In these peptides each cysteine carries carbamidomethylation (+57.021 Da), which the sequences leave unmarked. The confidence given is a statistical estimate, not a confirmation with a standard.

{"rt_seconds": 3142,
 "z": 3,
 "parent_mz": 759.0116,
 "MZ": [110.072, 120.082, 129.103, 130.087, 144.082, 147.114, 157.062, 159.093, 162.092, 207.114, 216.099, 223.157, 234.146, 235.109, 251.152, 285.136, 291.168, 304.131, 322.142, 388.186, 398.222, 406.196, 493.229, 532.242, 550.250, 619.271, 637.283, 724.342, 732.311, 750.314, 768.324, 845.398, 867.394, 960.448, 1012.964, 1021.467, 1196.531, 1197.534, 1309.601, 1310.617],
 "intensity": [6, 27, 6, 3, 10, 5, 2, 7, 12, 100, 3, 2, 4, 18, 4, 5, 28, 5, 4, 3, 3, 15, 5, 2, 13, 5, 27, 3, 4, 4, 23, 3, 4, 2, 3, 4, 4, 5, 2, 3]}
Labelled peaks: 110.072 is H immonium; 120.082 is F immonium; 129.103 is y(1)-H2O; 130.087 is y(1)-NH3; 147.114 is y(1); 159.093 is W immonium; 207.114 is a(2); 216.099 is internal NT; 223.157 is internal HL-CO; 234.146 is y(2); 235.109 is b(2); 251.152 is internal HL; 285.136 is internal FH; 291.168 is y(3); 304.131 is b(3)-H2O; 322.142 is b(3); 388.186 is y(4)-H2O; 398.222 is internal FHL; 406.196 is y(4); 493.229 is y(5); 532.242 is y(6)-H2O; 550.250 is y(6); 619.271 is y(7)-H2O; 637.283 is y(7); 750.314 is y(8)-H2O; 768.324 is y(8); 867.394 is y(9); 1196.531 is y(12); 1197.534 is y(12) 13C
Interpretation: SFSSSWFHLNTNVMSGSN[Deamidated]GSK
Confidence in the match: very strong
Calculated mass: 2274.0011 Da; Mass error: +5.2 ppm; Bond coverage: 12 of 20; Species: Homo sapiens; Measured neutral mass: 2274.013 Da

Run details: Sample origin: Homo sapiens. The peptide ions were fragmented by HCD.